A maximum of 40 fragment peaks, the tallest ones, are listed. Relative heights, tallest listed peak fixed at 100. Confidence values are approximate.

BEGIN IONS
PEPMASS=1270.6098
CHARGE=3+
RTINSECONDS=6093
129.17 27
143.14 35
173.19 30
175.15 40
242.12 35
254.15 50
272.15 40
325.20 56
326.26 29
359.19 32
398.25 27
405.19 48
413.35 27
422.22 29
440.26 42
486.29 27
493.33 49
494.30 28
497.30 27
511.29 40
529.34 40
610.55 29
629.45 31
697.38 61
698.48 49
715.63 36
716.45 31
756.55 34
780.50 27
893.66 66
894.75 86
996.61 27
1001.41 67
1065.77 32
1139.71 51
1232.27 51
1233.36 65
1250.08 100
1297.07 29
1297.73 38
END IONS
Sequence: GITASVVSM(+15.99)PC(+57.02)VEWFESQPEEYRDSVLPPAVSAR
Confidence: 90%
Intensity explained: 41%; Backbone bonds with an ion: 11 of 33; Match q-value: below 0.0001; From protein: Transketolase (tkt, A0QWY0); Taxon: Mycolicibacterium smegmatis
What each peak is:
y18++	1001.41
y16++	893.66
y7	697.38
b4-H2O	325.20
y21++	1232.27
b3-H2O	254.15
b6-H2O	511.29
b3	272.15
b6	529.34
y1	175.15
a2	143.14
y19++	1065.77
y22++	1297.07
y14++	780.50
y10	996.61
y5-NH3	486.29

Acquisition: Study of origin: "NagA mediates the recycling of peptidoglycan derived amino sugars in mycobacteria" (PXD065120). The sample was prepared from Mycolicibacterium smegmatis. Experimental condition: material: whole cells; medium: Middlebrook 7H9; time: mid-exponential phase (OD600 0.8); genotype: wild type. Proteins were digested with trypsin. Instrument: Orbitrap Fusion. Fragment masses are of low resolution, good to about 0.5 m/z.